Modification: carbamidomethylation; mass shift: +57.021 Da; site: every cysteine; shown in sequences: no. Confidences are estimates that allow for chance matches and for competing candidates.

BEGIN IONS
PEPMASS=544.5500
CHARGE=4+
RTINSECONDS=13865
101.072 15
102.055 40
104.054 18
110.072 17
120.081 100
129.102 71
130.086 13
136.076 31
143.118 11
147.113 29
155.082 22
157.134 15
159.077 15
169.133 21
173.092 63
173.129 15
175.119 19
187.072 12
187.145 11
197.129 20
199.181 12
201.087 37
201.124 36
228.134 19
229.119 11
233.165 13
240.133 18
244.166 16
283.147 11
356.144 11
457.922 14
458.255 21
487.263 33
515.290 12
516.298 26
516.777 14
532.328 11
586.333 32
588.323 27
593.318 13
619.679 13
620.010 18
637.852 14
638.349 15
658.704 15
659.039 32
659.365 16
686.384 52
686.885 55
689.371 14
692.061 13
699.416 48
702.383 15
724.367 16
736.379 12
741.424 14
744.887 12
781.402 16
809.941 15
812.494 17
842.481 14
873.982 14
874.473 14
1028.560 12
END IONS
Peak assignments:
| m/z | ion |
|---|---|
| 175.119 | y1 +R |
| 487.263 | y5 |
| 586.333 | y6 +V |
| 699.416 | y7 +I |
| 812.494 | y8 +I |
| 689.371 | y13^2 |
| 809.941 | y15^2 +LQ |
| 873.982 | y16^2 +K |
| 658.704 | y18^3 +VQ |
| 201.087 | b2 +AE |
| 744.887 | y14-17^2 |
| 173.092 | a2 |
| 101.072 | immonium Q |
| 102.055 | immonium E |
| 104.054 | immonium M |
| 110.072 | immonium H |
| 659.039 | y18^3 13C |
Candidate sequences:
1) AEVQKLQMEAPHIIVGTPGR picked at isotope +1 (90%)
Modifications: none; Chemical formula: C95H160N28O28S; Share of listed intensity explained: 31%; Species: Homo sapiens; Neutral mass: 2174.171 Da (M+1 peak); Order not shown by the fragments: A1-E2, V3-Q4, L6-Q7, M8-H12, G16-G19

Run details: Origin (species): Homo sapiens. Sample conditions: strain: HCC1143; material: cells; extract: HLA class I bound peptides (immunoprecipitation); method: Q Exactive. Spectra were acquired by HCD fragmentation.